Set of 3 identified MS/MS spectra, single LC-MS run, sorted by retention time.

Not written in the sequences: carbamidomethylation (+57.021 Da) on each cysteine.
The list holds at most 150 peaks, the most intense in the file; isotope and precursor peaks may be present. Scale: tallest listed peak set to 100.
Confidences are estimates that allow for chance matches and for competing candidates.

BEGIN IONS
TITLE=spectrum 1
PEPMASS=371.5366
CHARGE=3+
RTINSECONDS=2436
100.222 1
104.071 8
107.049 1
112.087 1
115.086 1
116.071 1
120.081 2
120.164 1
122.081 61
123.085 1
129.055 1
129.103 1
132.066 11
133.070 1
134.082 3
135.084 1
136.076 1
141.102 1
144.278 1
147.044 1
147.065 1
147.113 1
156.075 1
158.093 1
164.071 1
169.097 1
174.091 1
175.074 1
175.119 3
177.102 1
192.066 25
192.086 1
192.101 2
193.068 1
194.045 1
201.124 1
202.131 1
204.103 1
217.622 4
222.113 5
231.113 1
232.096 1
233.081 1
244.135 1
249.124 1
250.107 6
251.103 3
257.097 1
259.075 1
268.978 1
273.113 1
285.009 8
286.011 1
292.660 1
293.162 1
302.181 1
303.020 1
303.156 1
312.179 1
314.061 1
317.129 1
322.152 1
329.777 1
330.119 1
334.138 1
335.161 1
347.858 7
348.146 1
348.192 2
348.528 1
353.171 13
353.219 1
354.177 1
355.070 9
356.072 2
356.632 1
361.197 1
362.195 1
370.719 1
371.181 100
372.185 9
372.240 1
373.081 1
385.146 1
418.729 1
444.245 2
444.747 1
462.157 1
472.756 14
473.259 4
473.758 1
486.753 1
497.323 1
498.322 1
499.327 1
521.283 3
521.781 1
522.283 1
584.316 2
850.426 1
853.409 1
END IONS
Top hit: APGFRPPSQR - probable
Molecular formula: C49H77N17O13 | Calculated mass: 1111.5887 Da
Labelled peaks: 175.119 y1 | 244.135 y4++ | 584.316 y5 | 292.660 y5++ | 444.245 y7++ | 472.756 y8++ | 521.283 y9++ | 347.858 y9+++ | 169.097 b2 | 158.093 y1-NH3 | 141.102 a2 | 112.087 immonium R-NH3 | 120.081 immonium F | 348.192 y9+++ 13C | 348.528 y9+++ 13C2 | 444.747 y7++ 13C | 473.259 y8++ 13C | 473.758 y8++ 13C2 | 521.781 y9++ 13C | 522.283 y9++ 13C2

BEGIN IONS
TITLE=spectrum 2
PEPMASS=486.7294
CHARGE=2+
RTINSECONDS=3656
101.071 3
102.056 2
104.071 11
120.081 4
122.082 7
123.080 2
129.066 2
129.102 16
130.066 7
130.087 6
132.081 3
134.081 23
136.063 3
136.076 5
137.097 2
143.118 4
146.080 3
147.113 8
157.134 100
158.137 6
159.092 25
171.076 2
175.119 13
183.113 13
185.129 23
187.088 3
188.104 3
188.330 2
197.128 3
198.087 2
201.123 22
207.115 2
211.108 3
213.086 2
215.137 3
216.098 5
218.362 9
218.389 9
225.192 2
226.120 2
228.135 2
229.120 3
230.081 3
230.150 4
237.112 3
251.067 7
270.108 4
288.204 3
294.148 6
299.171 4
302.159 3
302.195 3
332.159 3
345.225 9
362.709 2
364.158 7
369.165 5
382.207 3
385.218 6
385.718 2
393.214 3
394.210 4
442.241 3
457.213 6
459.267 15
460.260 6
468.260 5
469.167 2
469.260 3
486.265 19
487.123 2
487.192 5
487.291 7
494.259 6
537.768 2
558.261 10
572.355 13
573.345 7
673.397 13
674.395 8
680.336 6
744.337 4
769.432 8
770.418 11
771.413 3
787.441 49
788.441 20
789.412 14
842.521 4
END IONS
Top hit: EVWTYM[+15.9949]K - secure
Molecular formula: C45H65N9O13S | Calculated mass: 971.4423 Da
Labelled peaks: 147.113 y1 | 294.148 y2 | 457.213 y3 | 558.261 y4 | 744.337 y5 | 229.120 b2 | 129.102 y1-H2O | 130.087 y1-NH3 | 230.150 y2-CH4SO | 393.214 y3-CH4SO | 494.259 y4-CH4SO | 364.158 y5-NH3++ | 211.108 b2-H2O | 102.056 a1 | 201.123 a2 | 136.076 immonium Y | 159.092 immonium W

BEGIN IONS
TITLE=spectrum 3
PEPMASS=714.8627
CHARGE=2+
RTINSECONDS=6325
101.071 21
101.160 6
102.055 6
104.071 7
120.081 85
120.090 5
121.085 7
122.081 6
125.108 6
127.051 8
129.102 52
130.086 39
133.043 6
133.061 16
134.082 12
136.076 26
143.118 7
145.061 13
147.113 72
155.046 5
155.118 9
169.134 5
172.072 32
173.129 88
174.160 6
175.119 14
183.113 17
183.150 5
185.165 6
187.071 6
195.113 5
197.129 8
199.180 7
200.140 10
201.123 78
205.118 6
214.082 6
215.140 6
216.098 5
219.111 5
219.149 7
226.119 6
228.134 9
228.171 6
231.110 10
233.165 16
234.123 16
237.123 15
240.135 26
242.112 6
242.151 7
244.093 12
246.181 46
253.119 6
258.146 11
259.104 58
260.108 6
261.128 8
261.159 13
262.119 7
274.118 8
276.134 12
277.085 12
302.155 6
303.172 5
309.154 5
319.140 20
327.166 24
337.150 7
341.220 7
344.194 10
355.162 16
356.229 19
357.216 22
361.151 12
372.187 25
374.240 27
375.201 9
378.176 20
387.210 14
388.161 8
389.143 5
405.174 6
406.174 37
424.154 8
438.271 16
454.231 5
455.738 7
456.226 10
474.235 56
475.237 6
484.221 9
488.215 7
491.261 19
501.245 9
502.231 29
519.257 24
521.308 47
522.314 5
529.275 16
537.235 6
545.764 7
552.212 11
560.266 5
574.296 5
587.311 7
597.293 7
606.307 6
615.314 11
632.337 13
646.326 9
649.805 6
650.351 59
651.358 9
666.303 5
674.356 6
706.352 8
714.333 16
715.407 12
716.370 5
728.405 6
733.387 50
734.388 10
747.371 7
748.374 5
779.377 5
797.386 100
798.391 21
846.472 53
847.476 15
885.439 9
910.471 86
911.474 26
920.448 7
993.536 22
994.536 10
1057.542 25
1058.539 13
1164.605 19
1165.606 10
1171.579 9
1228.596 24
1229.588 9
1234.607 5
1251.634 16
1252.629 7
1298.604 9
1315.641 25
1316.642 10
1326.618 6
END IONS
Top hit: ISGNFLM[+15.9949]EFQVK - secure
Molecular formula: C65H101N15O19S | Calculated mass: 1427.7119 Da
Labelled peaks: 147.113 y1 | 246.181 y2 | 374.240 y3 | 521.308 y4 | 650.351 y5 | 797.386 y6 | 910.471 y7 | 455.738 y7++ | 1057.542 y8 | 529.275 y8++ | 1171.579 y9 | 1228.596 y10 | 1315.641 y11 | 201.123 b2 | 258.146 b3 | 372.187 b4 | 519.257 b5 | 632.337 b6 | 779.377 b7 | 129.102 y1-H2O | 130.086 y1-NH3 | 228.171 y2-H2O | 356.229 y3-H2O | 357.216 y3-NH3 | 733.387 y6-CH4SO | 846.472 y7-CH4SO | 993.536 y8-CH4SO | 1164.605 y10-CH4SO | 1251.634 y11-CH4SO | 1298.604 y11-NH3 | 649.805 y11-NH3++ | 183.113 b2-H2O | 240.135 b3-H2O | 355.162 b4-NH3 | 501.245 b5-H2O | 502.231 b5-NH3 | 615.314 b6-NH3 | 173.129 a2 | 344.194 a4 | 491.261 a5 | 706.352 parent-NH3++ | 127.051 internal SG-H2O | 145.061 internal SG | 172.072 internal GN | 200.140 internal QV-CO | 228.134 internal QV | 233.165 internal FL-CO | 234.123 internal NF-CO | 259.104 internal SGN | 261.128 internal LM[+15.9949] | 261.159 internal FL | 262.119 internal NF | 276.134 internal FQ | 277.085 internal M[+15.9949]E | 319.140 internal GNF | 375.201 internal NFL | 405.174 internal EFQ | 406.174 internal SGNF | 424.154 internal M[+15.9949]EF | 537.235 internal FLM[+15.9949]E | 552.212 internal M[+15.9949]EFQ | 101.071 immonium Q | 102.055 immonium E | 120.081 immonium F | 121.085 immonium F 13C | 260.108 internal SGN 13C | 522.314 y4 13C | 651.358 y5 13C | 734.388 y6-CH4SO 13C | 798.391 y6 13C | 847.476 y7-CH4SO 13C | 911.474 y7 13C | 994.536 y8-CH4SO 13C | 1058.539 y8 13C | 1165.606 y10-CH4SO 13C | 1252.629 y11-CH4SO 13C | 1316.642 y11 13C

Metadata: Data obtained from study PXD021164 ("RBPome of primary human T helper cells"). The sample was sourced from Homo sapiens. Experimental condition: material: induced regulatory CD4+ T cells; treatment: UV crosslinking; extract: oligo-dT RNA interactome capture eluate, RNase treated. Digest: trypsin. Run on Q Exactive HF, fragmented with HCD.